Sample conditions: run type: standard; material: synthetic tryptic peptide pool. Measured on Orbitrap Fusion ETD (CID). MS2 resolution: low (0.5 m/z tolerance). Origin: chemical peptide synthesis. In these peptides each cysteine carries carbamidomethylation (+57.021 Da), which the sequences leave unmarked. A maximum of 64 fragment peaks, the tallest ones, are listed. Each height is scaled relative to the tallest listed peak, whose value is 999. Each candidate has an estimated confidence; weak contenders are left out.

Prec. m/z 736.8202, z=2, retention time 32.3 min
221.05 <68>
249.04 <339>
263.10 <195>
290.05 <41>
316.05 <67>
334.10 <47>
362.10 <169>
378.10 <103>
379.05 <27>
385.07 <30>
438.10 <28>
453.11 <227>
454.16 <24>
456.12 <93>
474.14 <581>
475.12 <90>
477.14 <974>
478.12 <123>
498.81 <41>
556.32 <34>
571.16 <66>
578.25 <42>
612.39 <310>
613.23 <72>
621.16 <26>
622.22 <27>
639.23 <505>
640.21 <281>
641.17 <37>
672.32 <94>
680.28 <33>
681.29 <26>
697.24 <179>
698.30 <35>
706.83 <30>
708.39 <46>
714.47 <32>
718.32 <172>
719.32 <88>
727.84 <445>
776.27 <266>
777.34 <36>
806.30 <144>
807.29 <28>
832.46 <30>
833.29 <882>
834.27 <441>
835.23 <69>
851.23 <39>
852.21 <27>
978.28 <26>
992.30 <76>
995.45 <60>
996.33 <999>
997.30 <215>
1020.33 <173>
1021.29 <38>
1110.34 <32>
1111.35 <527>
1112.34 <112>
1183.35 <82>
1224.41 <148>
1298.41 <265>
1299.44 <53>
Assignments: {"y2": 290.05, "y3": 453.11, "y4": 639.23, "y5": 776.27, "y6": 833.29, "y7": 996.33, "y7++": 498.81, "y8": 1111.35, "y8++": 556.32, "y9": 1224.41, "b2": 249.04, "b3": 362.10, "b4": 477.14, "b5": 640.21, "b6": 697.24, "b8": 1020.33, "b9": 1183.35, "b10": 1298.41, "y4-H2O": 621.16, "y7-H2O": 978.28, "y10-H2O++": 672.32, "b6-NH3": 680.28, "a2": 221.05, "a3": 334.10, "a7": 806.30, "a8": 992.30, "precursor-H2O++": 727.84, "y3 M+1": 454.16, "b4 M+1": 478.12, "b5 M+1": 641.17, "b6 M+1": 698.30, "y5 M+1": 777.34, "y7 M+1": 997.30, "b8 M+1": 1021.29, "y8 M+1": 1112.34, "b10 M+1": 1299.44}
Assignment: [Gln->pyro-Glu]-QHIDYGHWYDR [95%]
Modified residues: cyclisation to pyroglutamate on the N-terminus; Molecular formula: C68H85N19O19; Cleavages seen: 9 of 10; Precursor neutral mass: 1471.626 Da; Stretches of unproven order: Q1-H2